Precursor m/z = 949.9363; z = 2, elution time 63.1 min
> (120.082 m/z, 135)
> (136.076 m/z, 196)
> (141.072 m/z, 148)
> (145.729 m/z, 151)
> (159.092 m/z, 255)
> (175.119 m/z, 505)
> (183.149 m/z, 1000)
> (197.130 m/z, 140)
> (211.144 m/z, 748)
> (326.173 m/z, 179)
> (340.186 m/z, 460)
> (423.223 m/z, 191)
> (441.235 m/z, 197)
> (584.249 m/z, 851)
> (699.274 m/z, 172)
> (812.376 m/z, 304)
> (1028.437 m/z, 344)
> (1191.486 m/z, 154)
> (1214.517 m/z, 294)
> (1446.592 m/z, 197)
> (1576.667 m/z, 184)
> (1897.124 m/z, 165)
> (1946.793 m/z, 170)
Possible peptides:
1. IPLETMWTDIDYMDR (secure)
Calculated monoisotopic mass: 1897.8590 Da; Precursor error: -0.5 ppm; Explained intensity: 73%; Cleavages seen: 7 of 14; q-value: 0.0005; Precursor neutral mass: 1897.858 Da; Order taken from the database: I1-P2, L3-E4, T5-M6, T8-I10, Y12-D14
Fragment matches:
175.119: y1
584.249: y4
699.274: y5
1028.437: y8
1214.517: y9
1446.592: y11
211.144: b2
183.149: a2
340.186: int(PLE)
441.235: int(PLET)
136.076: Y immonium
159.092: W immonium

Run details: Experimental condition: material: conidial surface peptides (trypsin shaving); medium: potato dextrose agar. Proteins were digested with trypsin. The mass spectrometer used for acquisition was Q Exactive HF.